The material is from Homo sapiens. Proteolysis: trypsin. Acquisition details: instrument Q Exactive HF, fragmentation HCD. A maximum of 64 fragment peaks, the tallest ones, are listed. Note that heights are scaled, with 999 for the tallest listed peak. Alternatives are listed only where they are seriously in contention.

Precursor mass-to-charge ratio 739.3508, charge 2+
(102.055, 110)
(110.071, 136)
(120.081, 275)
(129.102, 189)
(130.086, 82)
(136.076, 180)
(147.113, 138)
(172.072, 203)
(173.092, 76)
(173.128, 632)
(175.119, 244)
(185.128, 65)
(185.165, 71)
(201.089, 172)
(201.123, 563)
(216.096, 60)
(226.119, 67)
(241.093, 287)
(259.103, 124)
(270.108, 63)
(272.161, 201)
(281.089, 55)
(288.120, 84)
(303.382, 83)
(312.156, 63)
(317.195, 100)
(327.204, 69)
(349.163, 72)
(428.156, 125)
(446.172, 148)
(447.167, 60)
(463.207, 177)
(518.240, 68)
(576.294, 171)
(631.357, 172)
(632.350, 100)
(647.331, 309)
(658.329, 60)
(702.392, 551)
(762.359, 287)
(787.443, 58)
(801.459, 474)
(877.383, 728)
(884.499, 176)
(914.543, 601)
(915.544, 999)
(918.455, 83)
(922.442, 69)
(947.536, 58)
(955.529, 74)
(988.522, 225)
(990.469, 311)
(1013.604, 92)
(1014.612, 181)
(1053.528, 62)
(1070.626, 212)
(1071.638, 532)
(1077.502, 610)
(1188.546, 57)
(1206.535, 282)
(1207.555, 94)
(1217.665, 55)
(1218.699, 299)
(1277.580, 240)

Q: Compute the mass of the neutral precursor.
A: By the relation M = (m/z − 1.00728) × 2, M is 1476.687 Da.

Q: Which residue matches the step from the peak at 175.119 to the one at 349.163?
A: Gap 174.044: cysteine (C) with propionamide, residue mass 174.046.

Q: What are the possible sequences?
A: SLAESIDDALNC(+71.04)R
Confidence in the match: 99%

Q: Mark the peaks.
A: y7 = 877.383; a2 = 173.128; y9 = 1077.502; b2 = 201.123; y8 = 990.469; y5 = 647.331; y6 = 762.359; y10 = 1206.535; y1 = 175.119; y11 = 1277.580; b3 = 272.161; y3 = 463.207; y4 = 576.294; immonium E = 102.055; AES internal = 288.120; y2 = 349.163; AES-H2O internal = 270.108